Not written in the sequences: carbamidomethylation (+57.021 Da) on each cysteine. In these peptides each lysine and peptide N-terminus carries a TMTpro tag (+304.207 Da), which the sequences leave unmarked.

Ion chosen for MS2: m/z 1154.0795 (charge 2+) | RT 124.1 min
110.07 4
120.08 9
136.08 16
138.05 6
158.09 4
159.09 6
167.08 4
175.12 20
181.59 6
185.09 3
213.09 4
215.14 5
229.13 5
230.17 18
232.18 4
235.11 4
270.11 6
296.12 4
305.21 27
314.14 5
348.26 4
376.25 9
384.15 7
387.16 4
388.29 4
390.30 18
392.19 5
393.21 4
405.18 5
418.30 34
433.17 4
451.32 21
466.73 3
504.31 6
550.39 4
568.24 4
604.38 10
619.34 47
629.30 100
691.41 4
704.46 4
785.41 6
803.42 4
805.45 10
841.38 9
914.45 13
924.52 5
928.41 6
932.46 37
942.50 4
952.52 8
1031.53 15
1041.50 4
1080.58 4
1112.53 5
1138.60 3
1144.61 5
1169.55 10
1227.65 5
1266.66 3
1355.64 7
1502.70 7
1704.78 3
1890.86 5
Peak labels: 120.08 -> imm. F, 136.08 -> imm. Y, 158.09 -> y(1)-NH3, 159.09 -> imm. W, 167.08 -> internal-SP-H2O, 175.12 -> y(1), 185.09 -> internal-SP, 213.09 -> internal-PD, 229.13 -> y(2)-NH3, 235.11 -> internal-YA, 270.11 -> internal-PDG, 305.21 -> intact tag, 384.15 -> internal-GYY, 390.30 -> a(1), 392.19 -> y(3)-NH3, 418.30 -> b(1), 433.17 -> internal-PDGY, 604.38 -> b(2), 629.30 -> y(5), 691.41 -> b(3), 805.45 -> b(4), 841.38 -> y(7), 924.52 -> a(5), 928.41 -> y(8), 952.52 -> b(5), 1041.50 -> y(9), 1112.53 -> y(10), 1138.60 -> b(6), 1169.55 -> y(11), 1266.66 -> b(8), 1355.64 -> y(12), 1502.70 -> y(13)
Top candidate: LWSNFWGALSPDGYYAR (confidence 99%)
Elemental formula: C104[13C]7H152N24[15N]2O28 | Theoretical neutral mass: 2306.1445 Da | Matched intensity: 58% | Bonds covered: 12 of 16

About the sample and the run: The biological source of the sample is Mus musculus. Experimental condition: material: chondrocytes; extract: total protein (unenriched); fraction: 02. The digesting enzyme was trypsin. Note that the instrument was Orbitrap Fusion Lumos.